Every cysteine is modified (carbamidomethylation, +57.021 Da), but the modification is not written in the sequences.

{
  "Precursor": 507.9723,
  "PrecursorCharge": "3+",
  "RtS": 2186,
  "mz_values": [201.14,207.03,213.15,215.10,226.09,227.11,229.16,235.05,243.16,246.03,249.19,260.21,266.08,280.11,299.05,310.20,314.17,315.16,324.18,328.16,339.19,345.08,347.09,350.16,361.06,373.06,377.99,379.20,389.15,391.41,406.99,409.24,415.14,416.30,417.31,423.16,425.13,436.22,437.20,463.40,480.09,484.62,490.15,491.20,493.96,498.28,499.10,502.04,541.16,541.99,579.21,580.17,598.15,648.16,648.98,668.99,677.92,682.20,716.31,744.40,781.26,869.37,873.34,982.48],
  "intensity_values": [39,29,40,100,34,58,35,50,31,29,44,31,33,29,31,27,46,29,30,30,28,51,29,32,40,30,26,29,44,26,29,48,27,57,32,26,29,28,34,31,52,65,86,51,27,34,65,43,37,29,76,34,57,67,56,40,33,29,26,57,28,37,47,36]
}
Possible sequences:
  LITLVIEAAHKEGK | firm
Mods: none
Calculated mass: 1520.8926 Da
Intensity explained: 18%
Protein match: Phosphoenolpyruvate-protein phosphotransferase (ptsI, P08838)
Position in protein: 484-497
Species: Bacillus subtilis
Residues whose order the peaks leave open: E7-A8, H10-K14
Peak assignments:
648.16: y12++
227.11: b2+
598.15: y5+
502.04: p-H2O+++
668.99: y6+
869.37: y8+
541.16: y10++
982.48: y9+
328.16: b3+
310.20: b3-H2O+
423.16: b4-H2O+

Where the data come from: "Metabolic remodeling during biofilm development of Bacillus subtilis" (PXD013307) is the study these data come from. Sample species: Bacillus subtilis subsp. subtilis NCIB 3610 = ATCC 6051 = DSM 10. The protease used was trypsin. The technique used to fragment the peptides was HCD. Fragment tolerance: 0.5 m/z.